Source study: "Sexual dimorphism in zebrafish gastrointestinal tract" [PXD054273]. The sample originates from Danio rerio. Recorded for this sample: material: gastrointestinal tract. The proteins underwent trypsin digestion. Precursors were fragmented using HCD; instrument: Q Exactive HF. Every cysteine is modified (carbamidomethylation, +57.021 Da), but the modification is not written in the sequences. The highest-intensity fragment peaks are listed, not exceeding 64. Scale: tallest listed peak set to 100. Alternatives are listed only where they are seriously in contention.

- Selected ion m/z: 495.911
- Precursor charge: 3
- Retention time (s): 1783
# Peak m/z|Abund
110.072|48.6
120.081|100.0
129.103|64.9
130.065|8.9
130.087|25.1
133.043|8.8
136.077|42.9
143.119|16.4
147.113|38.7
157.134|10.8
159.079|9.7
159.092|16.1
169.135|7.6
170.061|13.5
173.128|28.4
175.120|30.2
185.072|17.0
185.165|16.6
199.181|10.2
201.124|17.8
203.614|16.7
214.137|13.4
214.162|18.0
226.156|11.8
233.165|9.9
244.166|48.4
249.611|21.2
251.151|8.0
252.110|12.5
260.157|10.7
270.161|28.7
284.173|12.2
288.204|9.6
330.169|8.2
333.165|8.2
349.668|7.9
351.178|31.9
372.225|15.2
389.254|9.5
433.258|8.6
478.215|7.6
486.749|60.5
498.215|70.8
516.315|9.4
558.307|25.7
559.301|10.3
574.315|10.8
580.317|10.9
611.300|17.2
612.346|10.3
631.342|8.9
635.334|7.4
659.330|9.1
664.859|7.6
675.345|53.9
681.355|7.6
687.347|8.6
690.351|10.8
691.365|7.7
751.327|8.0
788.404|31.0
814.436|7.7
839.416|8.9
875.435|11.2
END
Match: HNVM[Oxidation]ISTEWGAPK
Match confidence: near certain, 99%
Mods: oxidation on M4
Elemental formula: C65H100N18O20S
Theoretical neutral mass: 1484.7082 Da
Explained intensity: 41%
Bonds covered: 10 of 12
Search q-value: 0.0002
Peak labels: 147.113 [y1] | 244.166 [y2] | 372.225 [y4] | 558.307 [y5] | 687.347 [y6] | 788.404 [y7] | 875.435 [y8] | 252.110 [b2] | 351.178 [b3] | 498.215 [b4] | 249.611 [b4 2+] | 611.300 [b5] | 349.668 [b6 2+] | 129.103 [y1-H2O] | 130.087 [y1-NH3] | 226.156 [y2-H2O] | 333.165 [b3-H2O] | 110.072 [immonium H] | 159.092 [immonium W]